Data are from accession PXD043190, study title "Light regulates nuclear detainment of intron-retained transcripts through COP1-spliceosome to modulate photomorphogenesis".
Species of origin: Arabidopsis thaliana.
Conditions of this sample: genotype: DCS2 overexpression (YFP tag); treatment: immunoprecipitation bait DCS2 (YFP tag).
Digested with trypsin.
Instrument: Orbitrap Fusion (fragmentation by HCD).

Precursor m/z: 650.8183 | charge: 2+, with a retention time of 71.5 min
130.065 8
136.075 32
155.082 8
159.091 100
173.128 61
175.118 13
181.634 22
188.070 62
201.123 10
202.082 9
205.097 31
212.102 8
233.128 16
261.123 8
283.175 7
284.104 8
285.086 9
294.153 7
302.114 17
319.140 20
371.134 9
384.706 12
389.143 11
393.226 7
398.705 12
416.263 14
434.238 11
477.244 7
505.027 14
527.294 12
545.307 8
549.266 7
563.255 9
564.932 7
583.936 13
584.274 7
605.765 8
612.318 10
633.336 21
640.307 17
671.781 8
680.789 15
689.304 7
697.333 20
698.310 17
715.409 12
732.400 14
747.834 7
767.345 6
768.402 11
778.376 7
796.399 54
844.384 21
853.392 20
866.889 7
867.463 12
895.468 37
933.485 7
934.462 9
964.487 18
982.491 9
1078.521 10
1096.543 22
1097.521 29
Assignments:
205.10,y1
319.14,y2
261.12,b2
640.31,b5
697.33,b6
796.40,b7
398.71,b7++
895.47,b8
982.49,b9
1096.54,b10
302.11,y2-NH3
389.14,y3-NH3
964.49,b9-H2O
1078.52,b10-H2O
233.13,a2
612.32,a5
768.40,a7
202.08,internal-SN
393.23,internal-HGVV
477.24,internal-PIEH
633.34,internal-PIEHGV
136.08,imm. Y
159.09,imm. W
Assignment: YPIEHGVVSNW
Assignment confidence: confident
PTMs: none
Formula: C61H85N15O17
Theoretical neutral mass: 1299.6248 Da
Mass error: -2.1 ppm
Share of listed intensity explained: 48%
Bond coverage: 7 of 10
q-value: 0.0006
Observed mass: 1299.622 Da
Termini: one end was not made by the enzyme
Stretches of unproven order: Y1-P2, I3-H5